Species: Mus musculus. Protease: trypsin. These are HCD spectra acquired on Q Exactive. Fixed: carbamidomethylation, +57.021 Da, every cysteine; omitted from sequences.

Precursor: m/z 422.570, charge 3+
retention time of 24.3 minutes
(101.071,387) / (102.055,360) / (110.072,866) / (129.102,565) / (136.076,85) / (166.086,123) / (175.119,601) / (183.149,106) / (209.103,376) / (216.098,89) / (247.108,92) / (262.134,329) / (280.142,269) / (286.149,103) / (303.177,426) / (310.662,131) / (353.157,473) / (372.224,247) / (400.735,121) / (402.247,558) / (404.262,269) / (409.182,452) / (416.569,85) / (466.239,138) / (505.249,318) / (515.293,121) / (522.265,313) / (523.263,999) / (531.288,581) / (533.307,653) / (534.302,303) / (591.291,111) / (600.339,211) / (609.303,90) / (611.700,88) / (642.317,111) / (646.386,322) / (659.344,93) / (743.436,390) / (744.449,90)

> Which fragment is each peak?
175.119 = y1+ | 404.262 = y3+ | 533.307 = y4+ | 646.386 = y5+ | 743.436 = y6+ | 372.224 = y6++ | 400.735 = y7++ | 353.157 = b3+ | 466.239 = b4+ | 523.263 = b5+ | 262.134 = b5++ | 310.662 = b6++ | 515.293 = y4-H2O+ | 505.249 = b5-H2O+ | 416.569 = prec-H2O+++ | 216.098 = internal-TN | 102.055 = imm. E | 110.072 = imm. H

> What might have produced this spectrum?
HTNLGPLETKR (prob. 99%)
Another precursor seems to contribute: AHAELSQEVQR/3 at m/z 423.22, with 209.103 = b2+ | 280.142 = b3+ | 303.177 = y2+ | 402.247 = y3+ | 409.182 = b4+ | 522.265 = b5+ | 531.288 = y4+ | 609.303 = b6+ | 659.344 = y5+